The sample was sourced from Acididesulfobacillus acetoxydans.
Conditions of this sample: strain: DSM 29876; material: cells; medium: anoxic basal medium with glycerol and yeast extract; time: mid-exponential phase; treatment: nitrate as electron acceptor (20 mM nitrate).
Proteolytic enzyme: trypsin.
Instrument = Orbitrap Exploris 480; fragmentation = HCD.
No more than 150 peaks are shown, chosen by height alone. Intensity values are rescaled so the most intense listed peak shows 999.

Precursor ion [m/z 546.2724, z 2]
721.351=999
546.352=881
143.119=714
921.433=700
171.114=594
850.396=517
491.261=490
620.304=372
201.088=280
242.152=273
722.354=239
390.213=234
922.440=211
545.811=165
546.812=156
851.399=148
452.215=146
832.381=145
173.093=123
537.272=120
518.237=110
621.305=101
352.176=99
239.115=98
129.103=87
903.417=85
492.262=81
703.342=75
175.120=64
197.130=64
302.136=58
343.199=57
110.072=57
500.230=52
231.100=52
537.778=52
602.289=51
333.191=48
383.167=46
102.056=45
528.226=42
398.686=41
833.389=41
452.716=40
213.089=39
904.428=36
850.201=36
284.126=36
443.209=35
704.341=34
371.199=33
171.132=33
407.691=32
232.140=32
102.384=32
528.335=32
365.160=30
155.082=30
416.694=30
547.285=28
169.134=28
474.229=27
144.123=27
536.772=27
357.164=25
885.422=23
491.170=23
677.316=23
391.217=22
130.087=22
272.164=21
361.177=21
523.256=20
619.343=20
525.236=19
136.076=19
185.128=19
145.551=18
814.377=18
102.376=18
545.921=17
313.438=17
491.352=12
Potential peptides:
1) GLAETETGTGR - high
PTMs: none; Formula: C43H74N14O19; Precursor mass error: +4.4 ppm; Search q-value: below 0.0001; Precursor neutral mass: 1090.530 Da; Order taken from the database: G1-L2
Interpreted peaks: immonium E = 102.056, a2 = 143.119, a2 13C = 144.123, b2 = 171.114, int AE-CO = 173.093, y1 = 175.120, int LA = 185.128, int AE = 201.088, int ET-H2O = 213.089, int ET = 231.100, y2 = 232.140, b3 = 242.152, int AET-H2O = 284.126, int AET = 302.136, y3 = 333.191, a4 = 343.199, y7-H2O²⁺ = 352.176, y7²⁺ = 361.177, b4 = 371.199, y4 = 390.213, y4 13C = 391.217, y8-H2O²⁺ = 416.694, y9-H2O²⁺ = 452.215, y9-H2O²⁺ 13C = 452.716, y5-NH3 = 474.229, y5 = 491.261, y5 13C = 492.262, prec-H2O²⁺ = 537.272, prec-H2O²⁺ 13C = 537.778, y6-H2O = 602.289, y6 = 620.304, y6 13C = 621.305, y7-H2O = 703.342, y7-H2O 13C = 704.341, y7 = 721.351, y7 13C = 722.354, y8-H2O = 832.381, y8-H2O 13C = 833.389, y8 = 850.396, y8 13C = 851.399, y9-H2O = 903.417, y9-H2O 13C = 904.428, y9 = 921.433, y9 13C = 922.440